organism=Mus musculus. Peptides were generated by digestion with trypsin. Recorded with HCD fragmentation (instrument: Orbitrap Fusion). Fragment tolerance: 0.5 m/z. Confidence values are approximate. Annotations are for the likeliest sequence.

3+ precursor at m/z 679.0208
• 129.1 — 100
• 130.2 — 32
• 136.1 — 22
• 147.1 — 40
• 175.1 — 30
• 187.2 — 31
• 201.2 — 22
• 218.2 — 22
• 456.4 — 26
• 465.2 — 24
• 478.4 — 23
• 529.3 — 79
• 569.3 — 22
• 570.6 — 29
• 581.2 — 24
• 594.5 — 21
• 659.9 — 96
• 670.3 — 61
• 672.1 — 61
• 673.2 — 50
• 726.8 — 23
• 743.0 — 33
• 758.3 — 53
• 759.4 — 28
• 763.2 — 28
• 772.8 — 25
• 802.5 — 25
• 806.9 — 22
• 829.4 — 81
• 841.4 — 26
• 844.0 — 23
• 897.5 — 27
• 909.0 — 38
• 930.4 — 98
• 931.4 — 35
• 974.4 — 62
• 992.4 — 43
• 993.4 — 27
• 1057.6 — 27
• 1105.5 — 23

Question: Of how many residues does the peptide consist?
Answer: It contains 19 residues.

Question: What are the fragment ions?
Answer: 129.1 [y1-18] | 147.1 [y1] | 201.2 [b3^2] | 218.2 [y2] | 529.3 [y5] | 758.3 [y7] | 759.4 [y7 isotope] | 802.5 [b15^2] | 829.4 [y8] | 844.0 [b16-18^2] | 930.4 [y9] | 931.4 [y9 isotope] | 974.4 [b9-18] | 992.4 [b9] | 993.4 [b9 isotope] | 1105.5 [b10]

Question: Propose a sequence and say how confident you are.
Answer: MLRSESNSSITATQPTLAK, very high, 99%